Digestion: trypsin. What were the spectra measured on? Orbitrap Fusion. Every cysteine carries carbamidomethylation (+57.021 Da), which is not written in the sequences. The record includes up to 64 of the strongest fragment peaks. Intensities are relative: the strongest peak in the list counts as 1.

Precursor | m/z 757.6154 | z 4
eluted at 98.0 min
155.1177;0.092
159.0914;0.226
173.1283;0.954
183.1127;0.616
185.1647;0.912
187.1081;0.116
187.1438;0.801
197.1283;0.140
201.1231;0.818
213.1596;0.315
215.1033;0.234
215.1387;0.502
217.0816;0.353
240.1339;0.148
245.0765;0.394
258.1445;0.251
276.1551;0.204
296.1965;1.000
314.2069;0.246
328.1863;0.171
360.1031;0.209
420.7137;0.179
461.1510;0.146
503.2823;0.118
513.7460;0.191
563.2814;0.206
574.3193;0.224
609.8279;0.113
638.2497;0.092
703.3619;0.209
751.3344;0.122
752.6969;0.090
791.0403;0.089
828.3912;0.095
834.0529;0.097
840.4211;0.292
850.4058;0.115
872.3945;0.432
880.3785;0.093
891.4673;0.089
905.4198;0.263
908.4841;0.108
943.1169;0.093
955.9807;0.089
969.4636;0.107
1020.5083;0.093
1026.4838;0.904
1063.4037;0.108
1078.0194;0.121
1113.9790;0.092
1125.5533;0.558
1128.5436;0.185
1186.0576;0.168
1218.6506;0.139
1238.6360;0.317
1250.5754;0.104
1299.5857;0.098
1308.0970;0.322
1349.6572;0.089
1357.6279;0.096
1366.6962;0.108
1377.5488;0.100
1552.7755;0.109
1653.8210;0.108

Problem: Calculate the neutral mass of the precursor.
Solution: 3026.432 Da, i.e. (m/z − 1.00728) × 4.

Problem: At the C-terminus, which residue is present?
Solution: Residue: lysine (K).

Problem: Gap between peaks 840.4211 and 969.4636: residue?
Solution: For a gap of 129.0425, the match is glutamate (E), with residue mass 129.0426.

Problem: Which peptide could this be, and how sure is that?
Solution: {"VTLVDEDTDEEKTWQIVGEHEANIEK": "99%"}

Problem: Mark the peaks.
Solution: 159.0914 imm W; 173.1283 a(2); 183.1127 b(2)-H2O; 185.1647 internal LV-CO; 187.1081 internal VD-CO; 187.1438 internal TL-CO; 197.1283 internal TL-H2O; 201.1231 b(2); 213.1596 internal LV; 215.1033 internal VD; 215.1387 internal TL; 217.0816 internal DT; 245.0765 internal DE; 258.1445 y(2)-H2O; 276.1551 y(2); 296.1965 b(3)-H2O; 314.2069 b(3); 328.1863 internal LVD; 360.1031 internal DED; 420.7137 y(7)++; 461.1510 internal DEDT; 503.2823 y(4); 513.7460 y(9)++; 563.2814 y(10)++; 574.3193 y(5); 703.3619 y(6); 752.6969 y(19)+++; 791.0403 y(20)+++; 834.0529 y(21)+++; 840.4211 y(7); 872.3945 y(22)+++; 891.4673 y(15)++; 905.4198 y(23)+++; 943.1169 y(24)+++; 955.9807 y(16)++; 969.4636 y(8); 1020.5083 y(17)++; 1026.4838 y(9); 1078.0194 y(18)++; 1125.5533 y(10); 1128.5436 y(19)++; 1186.0576 y(20)++; 1238.6360 y(11); 1250.5754 y(21)++; 1299.5857 y(22)-NH3++; 1308.0970 y(22)++; 1349.6572 y(12)-NH3; 1357.6279 y(23)++; 1366.6962 y(12); 1552.7755 y(13); 1653.8210 y(14)

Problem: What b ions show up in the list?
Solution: b2 and b3.

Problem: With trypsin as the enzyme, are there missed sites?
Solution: 1, after K12.

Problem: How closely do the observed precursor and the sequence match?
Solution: The m/z calculates to 757.6162, so the error is -1.0 ppm.

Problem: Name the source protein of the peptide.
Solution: Transcription elongation factor GreA (greA, Q5LXA4, Ruegeria pomeroyi), residues 90 to 115.